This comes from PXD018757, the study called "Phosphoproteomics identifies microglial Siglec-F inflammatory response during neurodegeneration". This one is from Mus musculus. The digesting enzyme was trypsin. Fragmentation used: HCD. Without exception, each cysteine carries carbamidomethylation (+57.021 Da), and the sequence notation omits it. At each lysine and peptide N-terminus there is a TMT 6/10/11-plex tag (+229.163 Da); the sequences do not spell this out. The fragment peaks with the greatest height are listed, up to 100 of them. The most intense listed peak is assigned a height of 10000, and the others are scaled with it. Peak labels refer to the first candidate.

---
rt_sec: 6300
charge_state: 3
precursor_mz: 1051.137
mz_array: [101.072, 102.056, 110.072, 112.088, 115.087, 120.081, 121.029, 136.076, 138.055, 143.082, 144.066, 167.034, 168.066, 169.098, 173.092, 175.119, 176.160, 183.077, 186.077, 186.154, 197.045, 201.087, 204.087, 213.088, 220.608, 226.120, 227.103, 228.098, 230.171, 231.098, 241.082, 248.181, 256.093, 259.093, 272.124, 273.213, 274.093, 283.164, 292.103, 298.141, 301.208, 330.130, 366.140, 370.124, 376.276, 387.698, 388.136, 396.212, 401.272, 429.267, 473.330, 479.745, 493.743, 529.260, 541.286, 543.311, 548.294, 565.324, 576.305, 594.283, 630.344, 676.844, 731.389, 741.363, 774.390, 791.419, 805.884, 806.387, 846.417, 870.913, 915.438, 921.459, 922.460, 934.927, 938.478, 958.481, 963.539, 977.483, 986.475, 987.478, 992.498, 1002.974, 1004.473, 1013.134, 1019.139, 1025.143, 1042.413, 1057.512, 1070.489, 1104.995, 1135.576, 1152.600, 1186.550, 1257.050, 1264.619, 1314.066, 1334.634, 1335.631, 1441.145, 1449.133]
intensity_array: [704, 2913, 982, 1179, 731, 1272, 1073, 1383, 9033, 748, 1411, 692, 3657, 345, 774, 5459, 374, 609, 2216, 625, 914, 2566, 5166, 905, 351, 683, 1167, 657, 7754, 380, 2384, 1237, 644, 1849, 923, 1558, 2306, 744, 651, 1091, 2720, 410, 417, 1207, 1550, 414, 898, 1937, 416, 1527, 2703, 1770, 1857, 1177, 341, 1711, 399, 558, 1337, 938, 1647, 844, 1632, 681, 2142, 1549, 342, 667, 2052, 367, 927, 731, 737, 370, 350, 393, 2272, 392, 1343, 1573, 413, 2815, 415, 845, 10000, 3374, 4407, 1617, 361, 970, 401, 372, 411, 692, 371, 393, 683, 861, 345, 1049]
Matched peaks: 175.119 = y1 +R | 565.324 = y4 +AYR | 283.164 = y4++ | 791.419 = y6 +PE | 396.212 = y6++ | 576.305 = y10++ | 301.208 = b1 +A | 429.267 = b2 +Q | 543.311 = b3 +N | 630.344 = b4 +S | 731.389 = b5 +T | 846.417 = b6 +D | 548.294 = y4-NH3 | 774.390 = y6-NH3 | 387.698 = y6-NH3++ | 921.459 = y7-NH3 | 992.498 = y8-NH3 | 915.438 = b7-H3PO4 | 986.475 = b8-H3PO4 | 1057.512 = b9-H3PO4 | 1186.550 = b10-H3PO4 | 273.213 = a1 | 401.272 = a2 | 272.124 = internal AAE | 298.141 = internal PEA | 330.130 = internal AEE | 370.124 = internal EEE-H2O | 388.136 = internal EEE | 101.072 = imm(Q) | 102.056 = imm(E) | 112.088 = imm(R-NH3) | 120.081 = imm(F) | 136.076 = imm(Y) | 230.171 = cleaved tag | 922.460 = y7-NH3 M+1 | 987.478 = b8-H3PO4 M+1
Sequence: AQNSTDS(+79.97)AAEEEEEAEAAAFPEAYRR, probability 99%
PTMs: phosphorylation on S7; Chemical formula: C125[13C]4H197N35[15N]O54P; Bonds covered: 10 of 25; Protein match: Brain-enriched guanylate kinase-associated protein (Begain, Q68EF6); Protein positions: 259-284; Organism: Mus musculus